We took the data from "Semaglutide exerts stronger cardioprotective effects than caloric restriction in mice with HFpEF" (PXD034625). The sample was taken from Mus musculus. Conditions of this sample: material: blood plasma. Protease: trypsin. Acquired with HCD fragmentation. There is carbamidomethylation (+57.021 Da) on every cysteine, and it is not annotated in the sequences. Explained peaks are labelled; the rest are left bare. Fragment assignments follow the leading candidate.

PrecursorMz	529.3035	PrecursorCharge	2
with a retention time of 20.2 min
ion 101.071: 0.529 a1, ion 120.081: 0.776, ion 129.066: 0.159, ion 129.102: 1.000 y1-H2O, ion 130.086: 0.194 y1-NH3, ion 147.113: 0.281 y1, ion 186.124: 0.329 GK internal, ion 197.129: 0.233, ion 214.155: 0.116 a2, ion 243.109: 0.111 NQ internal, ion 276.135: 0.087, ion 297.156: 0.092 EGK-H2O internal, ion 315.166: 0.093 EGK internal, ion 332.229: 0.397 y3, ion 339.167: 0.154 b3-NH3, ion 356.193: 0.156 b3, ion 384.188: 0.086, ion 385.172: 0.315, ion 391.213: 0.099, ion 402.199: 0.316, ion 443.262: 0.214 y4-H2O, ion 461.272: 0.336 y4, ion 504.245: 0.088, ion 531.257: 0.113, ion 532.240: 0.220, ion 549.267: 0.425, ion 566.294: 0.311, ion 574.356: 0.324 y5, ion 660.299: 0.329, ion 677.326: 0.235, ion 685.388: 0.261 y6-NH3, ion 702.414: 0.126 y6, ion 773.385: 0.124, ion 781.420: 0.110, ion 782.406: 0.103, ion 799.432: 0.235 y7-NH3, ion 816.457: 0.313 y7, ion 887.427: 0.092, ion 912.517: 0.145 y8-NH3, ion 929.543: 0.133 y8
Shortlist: {"QLNQLEGKK": 0.99}
PTMs: none | Precursor error: -0.3 ppm | Intensity explained: 57% | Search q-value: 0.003 | Precursor neutral mass: 1056.592 Da | Cleavage: one end was not made by the enzyme | Residues the ladder does not order: G7-K8